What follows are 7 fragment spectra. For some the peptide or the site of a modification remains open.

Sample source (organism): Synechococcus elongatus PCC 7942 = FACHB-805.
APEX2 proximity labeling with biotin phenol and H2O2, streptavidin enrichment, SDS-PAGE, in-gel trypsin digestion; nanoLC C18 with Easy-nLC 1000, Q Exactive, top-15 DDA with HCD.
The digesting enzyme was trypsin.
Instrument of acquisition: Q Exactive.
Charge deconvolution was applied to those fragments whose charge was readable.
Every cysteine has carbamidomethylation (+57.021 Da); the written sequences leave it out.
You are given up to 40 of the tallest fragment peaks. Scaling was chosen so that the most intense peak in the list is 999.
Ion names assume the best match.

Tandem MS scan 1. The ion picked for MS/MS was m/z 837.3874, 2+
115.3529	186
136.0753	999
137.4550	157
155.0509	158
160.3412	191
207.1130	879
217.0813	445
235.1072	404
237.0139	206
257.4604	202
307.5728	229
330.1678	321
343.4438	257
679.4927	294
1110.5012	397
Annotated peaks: y9 1110.5012; b2 235.1072; a2 207.1130; SE internal 217.0813; SEL internal 330.1678; Y immonium 136.0753
Call: AYSELYAQDDNKEK
Estimated confidence: 60%
Alternative assignments: another sequence or form (40%)

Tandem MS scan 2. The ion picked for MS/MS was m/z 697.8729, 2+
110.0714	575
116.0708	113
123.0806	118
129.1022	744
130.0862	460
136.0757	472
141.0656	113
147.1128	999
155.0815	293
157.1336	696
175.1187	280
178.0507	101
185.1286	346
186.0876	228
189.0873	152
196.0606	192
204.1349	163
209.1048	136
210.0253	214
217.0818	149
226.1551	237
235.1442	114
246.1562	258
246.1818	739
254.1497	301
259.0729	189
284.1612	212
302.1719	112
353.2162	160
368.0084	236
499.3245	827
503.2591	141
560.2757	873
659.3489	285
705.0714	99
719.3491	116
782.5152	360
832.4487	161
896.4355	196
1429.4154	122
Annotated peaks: y1 147.1128; y2 246.1818; y5 499.3245; y8 782.5152; b8 896.4355; y1-H2O 129.1022; y1-NH3 130.0862; b2-H2O 259.0729; b7-CH4SO 719.3491; PGV internal 254.1497; PGVV internal 353.2162; H immonium 110.0714
Call: EM(ox)AHQGLLPGVVK
Estimated confidence: 90%
Formula: C61H103N17O18S
Mass error: -5.4 ppm
Explained intensity: 46%
Bonds covered: 4 of 12

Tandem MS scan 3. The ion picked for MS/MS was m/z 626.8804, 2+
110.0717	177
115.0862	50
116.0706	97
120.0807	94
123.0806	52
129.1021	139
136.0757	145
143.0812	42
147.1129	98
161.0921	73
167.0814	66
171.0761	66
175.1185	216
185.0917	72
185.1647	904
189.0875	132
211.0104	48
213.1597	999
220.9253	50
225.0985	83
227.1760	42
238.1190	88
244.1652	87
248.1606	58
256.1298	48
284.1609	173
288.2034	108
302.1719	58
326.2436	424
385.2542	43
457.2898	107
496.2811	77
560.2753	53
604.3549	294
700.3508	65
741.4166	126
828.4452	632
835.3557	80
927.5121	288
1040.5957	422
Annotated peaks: y1 147.1129; y2 244.1652; y4 457.2898; y5 604.3549; y6 741.4166; y7 828.4452; y8 927.5121; y9 1040.5957; b2 213.1597; b3 326.2436; y1-H2O 129.1021; a2 185.1647; SH internal 225.0985; IL internal 227.1760; H immonium 110.0717; F immonium 120.0807
Call: VILVSHFGRPK
Estimated confidence: 99%
Formula: C59H97N17O13
Mass error: +0.9 ppm
Explained intensity: 72%
Bonds covered: 8 of 10

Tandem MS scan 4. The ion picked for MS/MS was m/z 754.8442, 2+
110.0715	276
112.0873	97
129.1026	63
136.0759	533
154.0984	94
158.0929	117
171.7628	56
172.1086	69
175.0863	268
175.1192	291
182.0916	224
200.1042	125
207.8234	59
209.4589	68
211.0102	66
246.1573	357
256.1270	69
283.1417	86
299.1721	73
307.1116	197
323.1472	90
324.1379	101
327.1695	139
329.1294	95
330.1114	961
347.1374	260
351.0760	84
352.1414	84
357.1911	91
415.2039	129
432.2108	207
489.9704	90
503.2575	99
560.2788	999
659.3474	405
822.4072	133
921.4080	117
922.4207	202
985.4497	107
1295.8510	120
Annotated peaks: y1 175.1192; y8 921.4080; b2 200.1042; b3 347.1374; y1-NH3 158.0929; b2-H2O 182.0916; b3-CH4SO 283.1417; b3-H2O 329.1294; b3-NH3 330.1114; a2 172.1086; QAV internal 299.1721; R-NH3 immonium 112.0873
Call: QAM(ox)IQAVEDM(ox)GQR
Estimated confidence: 90%
Formula: C59H101N19O23S2
Mass error: -1.4 ppm
Explained intensity: 33%
Bonds covered: 4 of 12

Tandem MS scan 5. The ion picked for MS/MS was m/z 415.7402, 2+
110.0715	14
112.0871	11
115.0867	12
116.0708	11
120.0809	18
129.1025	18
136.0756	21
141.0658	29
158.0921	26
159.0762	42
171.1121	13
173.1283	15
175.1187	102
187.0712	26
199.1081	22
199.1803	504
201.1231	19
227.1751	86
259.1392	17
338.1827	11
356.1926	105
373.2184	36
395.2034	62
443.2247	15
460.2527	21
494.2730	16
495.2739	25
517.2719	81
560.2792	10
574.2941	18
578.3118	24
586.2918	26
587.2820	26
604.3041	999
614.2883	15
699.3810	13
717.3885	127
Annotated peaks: y1 175.1187; y3 373.2184; y4 460.2527; y5 517.2719; y5^2 259.1392; y6 604.3041; y7 717.3885; b2 227.1751; y1-NH3 158.0921; y3-NH3 356.1926; y4-NH3 443.2247; y6-H2O 586.2918; y6-NH3 587.2820; y7-H2O 699.3810; a2 199.1803; PT-CO internal 171.1121; IS-CO internal 173.1283; PT internal 199.1081; IS internal 201.1231; R-NH3 immonium 112.0871
Call: IISGSPTR
Estimated confidence: 99%
Formula: C35H63N11O12
Mass error: +0.1 ppm
Explained intensity: 86%
Bonds covered: 6 of 7

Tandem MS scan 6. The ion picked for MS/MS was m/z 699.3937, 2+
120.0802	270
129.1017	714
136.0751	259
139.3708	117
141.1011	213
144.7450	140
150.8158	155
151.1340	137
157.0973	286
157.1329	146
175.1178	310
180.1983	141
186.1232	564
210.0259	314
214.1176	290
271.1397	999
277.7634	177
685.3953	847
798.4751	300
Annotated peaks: y1 175.1178; y6 685.3953; y7 798.4751; b2 157.0973; b3 271.1397; a2 129.1017; VN-CO internal 186.1232; VN internal 214.1176
Call: GVNVTELPIATQR
Estimated confidence: 90%
Formula: C60H104N18O20
Mass error: +3.9 ppm
Explained intensity: 68%
Bonds covered: 5 of 12

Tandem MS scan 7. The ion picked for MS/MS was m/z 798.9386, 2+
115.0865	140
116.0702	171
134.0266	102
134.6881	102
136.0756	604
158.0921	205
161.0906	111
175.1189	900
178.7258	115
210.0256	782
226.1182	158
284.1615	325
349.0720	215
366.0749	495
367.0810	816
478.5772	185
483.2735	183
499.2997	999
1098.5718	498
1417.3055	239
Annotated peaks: y1 175.1189; y4 499.2997; b10 1098.5718; y1-NH3 158.0921
Call: RLSLIEEGAEPQVR
Estimated confidence: 60%
Alternative assignments: another sequence or form (40%)